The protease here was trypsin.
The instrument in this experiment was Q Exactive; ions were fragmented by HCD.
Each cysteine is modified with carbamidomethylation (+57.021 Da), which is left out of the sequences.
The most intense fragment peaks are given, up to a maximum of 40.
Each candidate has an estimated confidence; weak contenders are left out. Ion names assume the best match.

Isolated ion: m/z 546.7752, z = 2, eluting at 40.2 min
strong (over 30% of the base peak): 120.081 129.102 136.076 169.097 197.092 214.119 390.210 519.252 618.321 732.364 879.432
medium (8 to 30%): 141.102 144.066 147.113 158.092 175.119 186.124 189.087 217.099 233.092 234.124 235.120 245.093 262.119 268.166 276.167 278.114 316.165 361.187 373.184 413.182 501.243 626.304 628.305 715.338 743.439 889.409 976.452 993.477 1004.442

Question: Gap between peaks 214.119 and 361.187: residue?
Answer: They sit 147.068 apart, and that matches phenylalanine (F) (residue mass 147.068).

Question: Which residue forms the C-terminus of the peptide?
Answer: It is arginine (R).

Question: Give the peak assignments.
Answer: 120.081 (imm. F), 158.092 (y1-NH3), 175.119 (y1), 186.124 (a2), 197.092 (b2-NH3), 214.119 (b2), 234.124 (internal NF-CO), 262.119 (internal NF), 276.167 (y2), 361.187 (b3), 373.184 (y3-NH3), 390.210 (y3), 501.243 (y4-H2O), 519.252 (y4), 618.321 (y5), 715.338 (y6-NH3), 732.364 (y6), 879.432 (y7), 976.452 (y8-NH3), 993.477 (y8)

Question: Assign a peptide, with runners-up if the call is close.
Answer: VNFNVENTR, probability 99%

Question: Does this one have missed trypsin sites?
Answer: No, none.